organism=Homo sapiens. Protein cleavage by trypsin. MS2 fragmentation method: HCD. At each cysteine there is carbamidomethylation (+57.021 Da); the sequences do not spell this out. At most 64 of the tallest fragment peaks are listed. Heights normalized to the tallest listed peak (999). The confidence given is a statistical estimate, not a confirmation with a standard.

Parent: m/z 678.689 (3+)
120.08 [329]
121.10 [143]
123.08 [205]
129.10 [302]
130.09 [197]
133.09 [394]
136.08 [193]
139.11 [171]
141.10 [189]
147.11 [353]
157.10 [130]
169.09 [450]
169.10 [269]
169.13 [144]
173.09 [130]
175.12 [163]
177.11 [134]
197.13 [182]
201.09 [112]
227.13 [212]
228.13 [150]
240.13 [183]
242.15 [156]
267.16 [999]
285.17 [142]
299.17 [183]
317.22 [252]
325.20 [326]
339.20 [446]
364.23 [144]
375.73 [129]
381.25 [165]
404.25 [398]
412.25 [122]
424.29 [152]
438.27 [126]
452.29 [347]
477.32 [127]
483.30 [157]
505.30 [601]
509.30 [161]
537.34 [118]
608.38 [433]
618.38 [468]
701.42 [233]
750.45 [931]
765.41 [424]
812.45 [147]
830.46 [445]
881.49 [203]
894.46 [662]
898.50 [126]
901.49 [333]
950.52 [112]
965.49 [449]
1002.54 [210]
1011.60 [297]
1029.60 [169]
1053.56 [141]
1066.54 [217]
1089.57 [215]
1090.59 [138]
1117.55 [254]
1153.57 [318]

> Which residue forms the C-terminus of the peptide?
It is lysine (K).

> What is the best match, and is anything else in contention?
#1 APVAIGVAAMSTAEM[+15.9949]LTSGLK	99%

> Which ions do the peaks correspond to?
147.11 [y1]; 317.22 [y3]; 404.25 [y4]; 505.30 [y5]; 618.38 [y6]; 765.41 [y7]; 894.46 [y8]; 965.49 [y9]; 1066.54 [y10]; 1153.57 [y11]; 169.10 [b2]; 339.20 [b4]; 452.29 [b5]; 509.30 [b6]; 608.38 [b7]; 750.45 [b9]; 881.49 [b10]; 129.10 [y1-H2O]; 130.09 [y1-NH3]; 701.42 [y7-CH4SO]; 830.46 [y8-CH4SO]; 901.49 [y9-CH4SO]; 1002.54 [y10-CH4SO]; 950.52 [b11-H2O]; 141.10 [a2]; 424.29 [a5]; 157.10 [int GV]; 169.13 [int PV-CO]; 173.09 [int TA]; 197.13 [int PV]; 201.09 [int AE]; 228.13 [int GVA]; 242.15 [int AIG]; 299.17 [int GVAA]; 381.25 [int PVAI]; 438.27 [int PVAIG]; 537.34 [int PVAIGV]

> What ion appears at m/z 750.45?
The ion b9 gives the peak at m/z 750.45; it corresponds to the first 9 residues (APVAIGVAA), charge 1+.

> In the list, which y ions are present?
y1, y3, y4, y5, y6, y7, y8, y9, y10 and y11.

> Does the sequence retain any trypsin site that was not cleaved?
Count: 0.

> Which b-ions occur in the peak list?
b2, b4, b5, b6, b7, b9 and b10.